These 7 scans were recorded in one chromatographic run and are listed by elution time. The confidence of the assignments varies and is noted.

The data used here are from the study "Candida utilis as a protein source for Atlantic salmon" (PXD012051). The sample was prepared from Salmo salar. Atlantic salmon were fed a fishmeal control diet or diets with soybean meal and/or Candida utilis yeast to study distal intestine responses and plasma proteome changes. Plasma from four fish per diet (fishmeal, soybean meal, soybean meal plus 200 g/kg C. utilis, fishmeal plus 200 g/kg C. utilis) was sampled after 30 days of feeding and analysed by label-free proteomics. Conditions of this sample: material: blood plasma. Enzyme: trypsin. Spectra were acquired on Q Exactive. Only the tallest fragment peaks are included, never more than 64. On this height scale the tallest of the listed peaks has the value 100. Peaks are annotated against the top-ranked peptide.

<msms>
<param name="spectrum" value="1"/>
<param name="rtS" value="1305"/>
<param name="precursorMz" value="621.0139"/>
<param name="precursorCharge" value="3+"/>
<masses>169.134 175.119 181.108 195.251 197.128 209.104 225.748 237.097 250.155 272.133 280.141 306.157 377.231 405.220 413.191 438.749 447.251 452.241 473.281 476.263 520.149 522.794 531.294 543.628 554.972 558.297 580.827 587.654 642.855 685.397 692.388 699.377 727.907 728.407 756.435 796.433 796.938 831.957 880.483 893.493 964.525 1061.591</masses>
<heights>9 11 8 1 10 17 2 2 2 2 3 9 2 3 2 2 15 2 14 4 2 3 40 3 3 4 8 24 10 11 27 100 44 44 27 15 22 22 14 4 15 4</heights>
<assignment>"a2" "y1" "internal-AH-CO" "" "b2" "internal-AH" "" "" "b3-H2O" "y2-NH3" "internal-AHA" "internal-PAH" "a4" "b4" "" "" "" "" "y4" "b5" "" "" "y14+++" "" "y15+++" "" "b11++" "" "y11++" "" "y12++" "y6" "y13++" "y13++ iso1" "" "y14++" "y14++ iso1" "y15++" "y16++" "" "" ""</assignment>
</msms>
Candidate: VPAHAVVSRKDPELANR with an M+2 precursor
How sure: 99%
Alternatives: none
Mods: none | Matched intensity: 78%

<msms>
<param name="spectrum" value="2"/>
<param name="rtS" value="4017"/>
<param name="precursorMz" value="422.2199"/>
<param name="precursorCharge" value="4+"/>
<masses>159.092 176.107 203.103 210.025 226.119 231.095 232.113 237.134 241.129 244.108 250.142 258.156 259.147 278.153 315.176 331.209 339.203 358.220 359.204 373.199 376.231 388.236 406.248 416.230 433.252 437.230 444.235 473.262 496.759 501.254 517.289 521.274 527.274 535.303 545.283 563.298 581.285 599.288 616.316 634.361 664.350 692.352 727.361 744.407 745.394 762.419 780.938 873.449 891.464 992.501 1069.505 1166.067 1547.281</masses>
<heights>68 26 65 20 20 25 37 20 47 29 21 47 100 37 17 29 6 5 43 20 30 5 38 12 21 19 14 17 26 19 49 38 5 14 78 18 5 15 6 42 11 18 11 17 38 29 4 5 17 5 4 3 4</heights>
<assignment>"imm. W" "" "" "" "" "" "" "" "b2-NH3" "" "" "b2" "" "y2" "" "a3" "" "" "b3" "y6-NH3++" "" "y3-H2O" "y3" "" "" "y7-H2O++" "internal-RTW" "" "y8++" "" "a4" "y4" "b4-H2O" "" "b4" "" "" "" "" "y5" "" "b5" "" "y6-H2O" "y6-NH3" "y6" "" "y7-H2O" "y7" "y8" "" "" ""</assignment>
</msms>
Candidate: TRTWFTEQLDKMK with an M+2 precursor
How sure: 99%
Alternatives: none
Mods: none | Matched intensity: 56% | Species: Salmo salar

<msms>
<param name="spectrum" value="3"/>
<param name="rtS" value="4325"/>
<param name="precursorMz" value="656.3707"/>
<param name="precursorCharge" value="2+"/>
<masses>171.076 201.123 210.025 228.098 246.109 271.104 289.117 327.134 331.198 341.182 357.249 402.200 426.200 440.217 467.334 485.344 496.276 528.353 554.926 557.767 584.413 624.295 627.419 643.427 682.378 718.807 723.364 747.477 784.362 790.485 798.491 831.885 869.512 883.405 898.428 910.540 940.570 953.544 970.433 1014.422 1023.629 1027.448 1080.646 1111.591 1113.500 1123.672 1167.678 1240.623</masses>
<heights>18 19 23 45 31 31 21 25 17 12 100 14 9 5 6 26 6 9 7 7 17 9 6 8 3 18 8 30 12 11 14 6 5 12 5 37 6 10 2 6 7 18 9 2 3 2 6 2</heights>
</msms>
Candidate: not identified

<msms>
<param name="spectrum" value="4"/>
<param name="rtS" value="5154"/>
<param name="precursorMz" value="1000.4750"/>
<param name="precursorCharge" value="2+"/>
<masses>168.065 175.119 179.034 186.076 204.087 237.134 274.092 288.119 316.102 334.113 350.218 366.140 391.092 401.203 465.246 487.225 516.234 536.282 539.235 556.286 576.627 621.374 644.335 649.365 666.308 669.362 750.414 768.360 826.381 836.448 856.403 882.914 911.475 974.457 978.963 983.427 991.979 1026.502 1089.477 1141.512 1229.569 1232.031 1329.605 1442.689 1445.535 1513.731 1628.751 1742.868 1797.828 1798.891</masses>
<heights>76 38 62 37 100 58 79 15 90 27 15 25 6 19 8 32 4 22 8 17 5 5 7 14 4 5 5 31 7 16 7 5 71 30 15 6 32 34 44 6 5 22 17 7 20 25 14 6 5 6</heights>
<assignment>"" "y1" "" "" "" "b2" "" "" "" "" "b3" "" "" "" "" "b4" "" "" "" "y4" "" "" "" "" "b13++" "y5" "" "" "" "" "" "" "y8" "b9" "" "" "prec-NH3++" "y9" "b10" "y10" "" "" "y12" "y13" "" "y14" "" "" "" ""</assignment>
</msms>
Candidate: VHLDAITSDDAGNIYAFR + a sodium ion in place of a proton (+21.982 Da) (site open)
How sure: 90%
Alternatives: none
Species: Salmo salar

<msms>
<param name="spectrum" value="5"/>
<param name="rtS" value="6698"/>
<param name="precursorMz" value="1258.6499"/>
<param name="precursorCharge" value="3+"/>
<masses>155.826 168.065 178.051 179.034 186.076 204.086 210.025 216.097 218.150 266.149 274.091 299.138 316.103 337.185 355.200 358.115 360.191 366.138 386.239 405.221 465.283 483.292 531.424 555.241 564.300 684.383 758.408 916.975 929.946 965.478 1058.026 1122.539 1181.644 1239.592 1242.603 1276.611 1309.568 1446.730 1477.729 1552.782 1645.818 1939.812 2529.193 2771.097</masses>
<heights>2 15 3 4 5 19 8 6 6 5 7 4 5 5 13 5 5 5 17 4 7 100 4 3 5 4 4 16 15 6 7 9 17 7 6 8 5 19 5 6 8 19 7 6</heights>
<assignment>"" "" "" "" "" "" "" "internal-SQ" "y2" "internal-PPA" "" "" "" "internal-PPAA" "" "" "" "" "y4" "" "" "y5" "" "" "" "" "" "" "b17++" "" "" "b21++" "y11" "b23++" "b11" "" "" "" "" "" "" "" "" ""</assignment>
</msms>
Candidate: KSQLGQDVN(deam)DRITESADVASQYAISLQEQLPPAAK with an M+2 precursor
How sure: 35%
Alternatives: KSQLGQ(deam)DVNDRITESADVASQYAISLQEQLPPAAK with an M+2 precursor (prob. 10%); KSQ(deam)LGQDVNDRITESADVASQYAISLQEQLPPAAK with an M+2 precursor (prob. 10%)

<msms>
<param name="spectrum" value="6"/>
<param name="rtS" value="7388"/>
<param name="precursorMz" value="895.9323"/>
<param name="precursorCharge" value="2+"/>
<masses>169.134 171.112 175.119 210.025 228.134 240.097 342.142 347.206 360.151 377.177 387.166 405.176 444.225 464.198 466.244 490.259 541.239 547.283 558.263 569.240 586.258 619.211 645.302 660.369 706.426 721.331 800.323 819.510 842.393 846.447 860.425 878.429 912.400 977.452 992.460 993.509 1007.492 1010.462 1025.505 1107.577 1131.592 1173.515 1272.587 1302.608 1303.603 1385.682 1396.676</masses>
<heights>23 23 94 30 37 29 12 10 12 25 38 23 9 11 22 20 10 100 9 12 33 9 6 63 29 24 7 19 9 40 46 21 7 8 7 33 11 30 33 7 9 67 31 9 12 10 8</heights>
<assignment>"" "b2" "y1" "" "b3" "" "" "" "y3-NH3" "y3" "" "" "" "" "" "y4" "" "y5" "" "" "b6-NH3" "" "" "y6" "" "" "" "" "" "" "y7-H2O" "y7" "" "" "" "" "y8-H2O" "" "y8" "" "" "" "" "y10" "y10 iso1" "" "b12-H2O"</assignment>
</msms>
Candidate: IGGFNNYFW(diox)IGLSDR
How sure: 75%
Alternatives: none

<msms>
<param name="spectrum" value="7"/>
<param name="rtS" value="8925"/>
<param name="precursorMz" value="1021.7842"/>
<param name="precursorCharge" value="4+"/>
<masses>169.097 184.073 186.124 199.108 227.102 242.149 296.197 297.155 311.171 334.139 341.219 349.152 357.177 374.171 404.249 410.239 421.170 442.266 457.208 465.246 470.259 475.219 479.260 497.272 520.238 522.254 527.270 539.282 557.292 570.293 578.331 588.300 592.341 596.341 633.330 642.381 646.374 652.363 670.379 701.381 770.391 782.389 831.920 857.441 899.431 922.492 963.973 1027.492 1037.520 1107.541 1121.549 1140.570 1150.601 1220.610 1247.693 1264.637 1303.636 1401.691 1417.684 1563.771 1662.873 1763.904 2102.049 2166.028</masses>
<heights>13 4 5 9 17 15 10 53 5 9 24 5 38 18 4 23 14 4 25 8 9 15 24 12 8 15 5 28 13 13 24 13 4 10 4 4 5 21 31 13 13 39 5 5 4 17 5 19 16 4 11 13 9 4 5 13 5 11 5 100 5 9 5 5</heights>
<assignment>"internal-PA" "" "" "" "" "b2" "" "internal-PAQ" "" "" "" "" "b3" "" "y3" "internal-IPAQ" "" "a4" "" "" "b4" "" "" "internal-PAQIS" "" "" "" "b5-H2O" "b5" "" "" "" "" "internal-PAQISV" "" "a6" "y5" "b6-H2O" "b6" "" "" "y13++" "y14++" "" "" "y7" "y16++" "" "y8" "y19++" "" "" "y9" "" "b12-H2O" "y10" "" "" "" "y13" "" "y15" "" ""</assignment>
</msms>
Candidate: LQDISIPAQISVP(ox)EFTILSSYTVPAMNIDFEEIKEK with an M+2 precursor
How sure: 75%
Alternatives: LQDISIP(ox)AQISVPEFTILSSYTVPAMNIDFEEIKEK with an M+2 precursor (prob. 10%)
Species: Salmo salar